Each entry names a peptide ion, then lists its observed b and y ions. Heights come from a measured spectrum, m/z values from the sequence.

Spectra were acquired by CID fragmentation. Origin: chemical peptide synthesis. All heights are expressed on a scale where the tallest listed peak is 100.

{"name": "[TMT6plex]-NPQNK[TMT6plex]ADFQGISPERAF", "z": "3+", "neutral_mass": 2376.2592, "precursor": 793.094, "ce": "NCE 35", "mzs": [613.85,1017.53,1151.58,1111.66,751.41,836.46,879.98,876.46,344.21,706.35,779.92,993.03,556.33,619.32,393.22,520.82,687.38,904.98,1004.52,683.37,819.44,847.96,1266.61,1337.65,569.32,669.33,1071.08,522.27,928.51,969.01], "intensities": [100.0,49.0,41.0,34.0,18.0,17.0,14.0,13.0,12.0,11.0,11.0,10.0,6.0,6.0,5.0,5.0,5.0,5.0,5.0,3.0,3.0,3.0,3.0,3.0,2.0,2.0,2.0,1.0,1.0,1.0], "label": ["b7(2+)","y16(2+)","y10","b6","b9(2+)","b11(2+)","b12(2+)","y8","b1","y6","b10(2+)","b14(2+)","b6(2+)","y5","y3","b5(2+)","b8(2+)","y14(2+)","y9","b4","y7","y13(2+)","y11","y12","b3","y12(2+)","b15(2+)","y4","b13(2+)","y15(2+)"]}

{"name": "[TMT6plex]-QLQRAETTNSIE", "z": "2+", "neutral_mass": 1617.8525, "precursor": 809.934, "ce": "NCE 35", "mzs": [679.86,736.41,636.35,955.55,478.28,664.31,1261.64,358.23,599.37,755.47,1020.50,471.31,579.33,528.80,826.51,1056.60,1148.55,1157.65,1271.69,1358.72,793.36], "intensities": [100.0,62.0,55.0,11.0,8.0,8.0,8.0,5.0,5.0,5.0,5.0,4.0,4.0,3.0,3.0,3.0,3.0,3.0,3.0,3.0,2.0], "label": ["b10(2+)","b11(2+)","b9(2+)","b6","b6(2+)","y6","y11","b1","b3","b4","y9","b2","b8(2+)","b7(2+)","b5","b7","y10","b8","b9","b10","y7"]}

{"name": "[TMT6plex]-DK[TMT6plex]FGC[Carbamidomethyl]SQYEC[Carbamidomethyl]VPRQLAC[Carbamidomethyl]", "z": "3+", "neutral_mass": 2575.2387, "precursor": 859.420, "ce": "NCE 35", "mzs": [744.38,641.34,916.94,787.39,722.87,867.41,1003.48,1116.53,1199.61,1132.52,1164.09,1295.59,843.45,577.31,345.20,533.79,1107.55,1043.52,453.78,647.33,702.46,425.27,566.77,849.52,906.54,1281.67,1510.68,965.47,1066.58,1153.61,1423.65,351.73,755.84,1444.73,1573.77,1727.73,250.09,648.30,937.90,1670.71,1832.87], "intensities": [100.0,73.4,58.9,57.8,55.6,45.6,42.2,37.8,36.7,28.9,24.4,23.3,20.0,15.6,14.4,14.4,14.4,11.1,6.7,5.6,5.6,4.4,4.4,4.4,4.4,4.4,4.4,3.3,3.3,3.3,3.3,2.2,2.2,2.2,2.2,2.2,1.1,1.1,1.1,1.1,1.1], "label": ["y6","b7(2+)","b11(2+)","b9(2+)","b8(2+)","b10(2+)","y8","y16(2+)","b16(2+)","y9","b15(2+)","y10","y7","b6(2+)","b1","b5(2+)","b14(2+)","b13(2+)","b4(2+)","y5","b2","b3(2+)","y9(2+)","b3","b4","b7","y12","b12(2+)","b5","b6","y11","b2(2+)","y12(2+)","b8","b9","y14","y2","y10(2+)","y15(2+)","y13","b11"]}

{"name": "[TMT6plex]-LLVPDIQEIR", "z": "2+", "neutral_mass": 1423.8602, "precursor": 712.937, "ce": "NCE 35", "mzs": [658.39,767.49,555.41,870.47,456.34,1082.62,1137.67,343.25,969.54,288.20,880.57,1008.63,1250.76,773.42,545.30], "intensities": [100.0,75.0,63.0,63.0,41.0,31.0,26.0,23.0,23.0,17.0,7.0,6.0,6.0,2.0,1.0], "label": ["y5","b5","b3","y7","b2","y9","b8","b1","y8","y2","b6","b7","b9","y6","y4"]}

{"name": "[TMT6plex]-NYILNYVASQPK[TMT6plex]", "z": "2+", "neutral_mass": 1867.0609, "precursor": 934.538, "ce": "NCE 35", "mzs": [473.33,620.36,759.46,1010.55,1109.62,847.49,733.44,507.28,1180.66,858.52,1248.71,1135.63,688.42,1395.75,1021.59,1267.69,344.21,376.28,1361.80,601.39,762.93,1524.86,1492.80], "intensities": [100.0,44.0,44.0,43.0,38.0,35.0,34.0,32.0,31.0,29.0,29.0,27.0,26.0,26.0,18.0,14.0,12.0,12.0,12.0,7.0,4.0,3.0,1.0], "label": ["y2","b3","y5","b6","b7","b5","b4","b2","b8","y6","y9","y8","y4","b10","y7","b9","b1","y1","y10","y3","y11(2+)","y11","b11"]}

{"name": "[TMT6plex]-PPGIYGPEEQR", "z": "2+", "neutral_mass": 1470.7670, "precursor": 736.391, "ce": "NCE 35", "mzs": [1169.60,1145.56,303.18,594.38,1040.56,757.44,814.47,878.40,715.34,1297.66,432.22,481.30,1048.51,658.32,991.48,573.28,327.22,911.52], "intensities": [100.0,95.0,67.0,67.0,62.0,55.0,53.0,48.0,35.0,26.0,25.0,21.0,19.0,17.0,8.0,3.0,2.0,2.0], "label": ["b9","y10","y2","b4","b8","b5","b6","y7","y6","b10","y3","b3","y9","y5","y8","y10(2+)","b1","b7"]}

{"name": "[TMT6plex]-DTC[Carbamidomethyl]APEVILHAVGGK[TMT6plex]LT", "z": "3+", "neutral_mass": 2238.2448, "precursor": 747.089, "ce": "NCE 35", "mzs": [718.87,683.36,704.45,803.52,768.41,874.56,1228.64,1011.61,796.92,1002.48,677.31,903.41,1115.56,506.31,647.43,668.93,825.43,1124.70,446.24,562.85,590.41,345.20,606.28,781.98,948.03,1004.06,897.51], "intensities": [100.0,64.0,63.0,55.0,40.0,40.0,34.0,25.0,22.0,19.0,17.0,17.0,16.0,15.0,14.0,4.0,4.0,4.0,3.0,3.0,3.0,2.0,2.0,2.0,2.0,2.0,1.0], "label": ["b11(2+)","b10(2+)","y5","y6","b12(2+)","y7","b9","y8","b13(2+)","b7","b4","b6","b8","y8(2+)","y4","y11(2+)","b14(2+)","y9","b2","y9(2+)","y3","b1","b3","y13(2+)","y16(2+)","b15(2+)","y15(2+)"]}

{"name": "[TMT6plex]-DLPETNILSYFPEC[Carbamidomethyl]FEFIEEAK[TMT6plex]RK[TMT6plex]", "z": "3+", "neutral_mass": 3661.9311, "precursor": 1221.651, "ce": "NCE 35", "mzs": [1603.34,1326.20,1269.66,1071.08,1144.61,1755.02,899.47,1490.29,1012.55,1125.64,1659.88,458.28,1382.74,1439.76,739.96,1522.80,684.38,958.03,1089.71,960.67,1478.91,785.42,1375.73,1554.81,345.20,545.36,1226.14,1331.84,480.84,555.33,804.48,1644.34,376.28,878.01,889.63,1022.55,1607.95,1748.89,1915.05,532.38,445.32,609.88,666.42,1566.29], "intensities": [100.0,60.0,52.0,42.0,42.0,36.0,32.0,31.0,28.0,23.0,23.0,21.0,21.0,18.0,16.0,16.0,14.0,13.0,11.0,10.0,10.0,8.0,8.0,8.0,7.0,7.0,7.0,7.0,6.0,6.0,5.0,5.0,4.0,4.0,4.0,4.0,4.0,3.0,3.0,2.0,1.0,1.0,1.0,1.0], "label": ["y22(2+)","y17(2+)","y16(2+)","y13(2+)","y14(2+)","y10","b6","y20(2+)","b7","b8","y23(2+)","b2","y18(2+)","y19(2+)","y8(2+)","b11","b4","y11(2+)","y5","y4","y8","b5","b10","y21(2+)","b1","y5(2+)","y15(2+)","y7","y4(2+)","b3","y9(2+)","b23(2+)","y1","y10(2+)","y3","y12(2+)","y9","b13","y11","y2","y3(2+)","y6(2+)","y7(2+)","b22(2+)"]}

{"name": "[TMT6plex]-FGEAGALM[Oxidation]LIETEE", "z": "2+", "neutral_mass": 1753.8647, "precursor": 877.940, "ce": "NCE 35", "mzs": [1248.69,1377.73,762.40,1135.60,1022.52,507.19,1378.64,733.36,993.48,378.15,620.28,634.34,1478.78,563.30,1192.58,1121.54,377.24,691.36,1064.52], "intensities": [100.0,34.7,32.7,32.7,30.6,28.6,22.4,16.3,12.2,10.2,10.2,10.2,10.2,8.2,6.1,4.1,2.0,2.0,2.0], "label": ["b10","b11","b6","b9","b8","y4","y13","y6","y8","y3","y5","b4","b12","b3","y11","y10","b1","b5","y9"]}

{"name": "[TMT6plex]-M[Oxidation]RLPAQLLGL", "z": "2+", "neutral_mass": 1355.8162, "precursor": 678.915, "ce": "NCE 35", "mzs": [584.86,613.37,528.32,614.39,471.77,407.74,490.82,711.44,1055.62,533.31,942.54,980.63,415.29,543.35,824.52,302.21,377.21,814.48,1168.71], "intensities": [100.0,76.5,41.2,32.3,23.5,10.3,10.3,8.8,8.8,7.4,7.4,5.9,4.4,4.4,4.4,2.9,2.9,2.9,1.5], "label": ["b8(2+)","b9(2+)","b7(2+)","y6","b6(2+)","b5(2+)","y9(2+)","y7","b7","b2","b6","y9","y4","y5","y8","y3","b1","b5","b8"]}